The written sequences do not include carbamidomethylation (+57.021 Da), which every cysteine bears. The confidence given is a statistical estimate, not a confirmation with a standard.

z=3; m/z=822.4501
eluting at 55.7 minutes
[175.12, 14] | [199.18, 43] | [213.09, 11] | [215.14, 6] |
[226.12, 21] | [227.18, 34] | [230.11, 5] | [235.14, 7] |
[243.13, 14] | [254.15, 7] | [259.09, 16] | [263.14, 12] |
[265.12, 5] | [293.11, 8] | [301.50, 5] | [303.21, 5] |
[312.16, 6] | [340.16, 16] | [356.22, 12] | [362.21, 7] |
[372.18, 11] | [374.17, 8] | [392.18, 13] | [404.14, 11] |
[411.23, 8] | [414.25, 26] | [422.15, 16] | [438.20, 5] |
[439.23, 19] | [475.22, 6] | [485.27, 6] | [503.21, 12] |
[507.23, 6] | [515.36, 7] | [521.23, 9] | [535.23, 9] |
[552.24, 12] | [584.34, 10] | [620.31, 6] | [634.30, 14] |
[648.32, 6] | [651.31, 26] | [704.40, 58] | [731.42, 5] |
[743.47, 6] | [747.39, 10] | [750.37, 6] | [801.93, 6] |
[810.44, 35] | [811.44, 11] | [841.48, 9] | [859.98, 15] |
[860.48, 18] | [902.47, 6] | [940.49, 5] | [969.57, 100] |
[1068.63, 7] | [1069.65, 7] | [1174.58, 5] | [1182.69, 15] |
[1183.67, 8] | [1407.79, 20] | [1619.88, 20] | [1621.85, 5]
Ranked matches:
- ILEEYVVPDPQNVPEEVLVRK, confident, 99%
Modified residues: none; Chemical formula: C112H181N27O35; Calculated monoisotopic mass: 2464.3213 Da; Error: +2.9 ppm; Backbone bonds with an ion: 13 of 20; Precursor neutral mass: 2464.328 Da
Peak annotations: 303.21 is y2, 515.36 is y4, 743.47 is y6, 969.57 is y8, 1068.63 is y9, 1182.69 is y10, 1407.79 is y12, 704.40 is y12²⁺, 1619.88 is y14, 810.44 is y14²⁺, 859.98 is y15²⁺, 227.18 is b2, 356.22 is b3, 485.27 is b4, 648.32 is b5, 747.39 is b6, 801.93 is y14-NH3²⁺, 199.18 is a2, 213.09 is internal-PD, 215.14 is internal-LE-CO, 226.12 is internal-PQ, 235.14 is internal-YV-CO, 243.13 is internal-LE, 259.09 is internal-EE, 263.14 is internal-YV, 265.12 is internal-EY-CO, 293.11 is internal-EY, 312.16 is internal-VPD, 340.16 is internal-PQN, 362.21 is internal-YVV, 372.18 is internal-LEE, 374.17 is internal-EYV-H2O, 392.18 is internal-EYV, 404.14 is internal-EEY-H2O, 422.15 is internal-EEY, 438.20 is internal-PDPQ, 439.23 is internal-PQNV, 521.23 is internal-EEYV, 552.24 is internal-PDPQN, 651.31 is internal-PDPQNV, 860.48 is y15²⁺ M+1

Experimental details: Organism(s): Streptomyces peucetius subsp. caesius. Proteolysis: trypsin. Mass spectrometer Q Exactive HF, fragmentation HCD.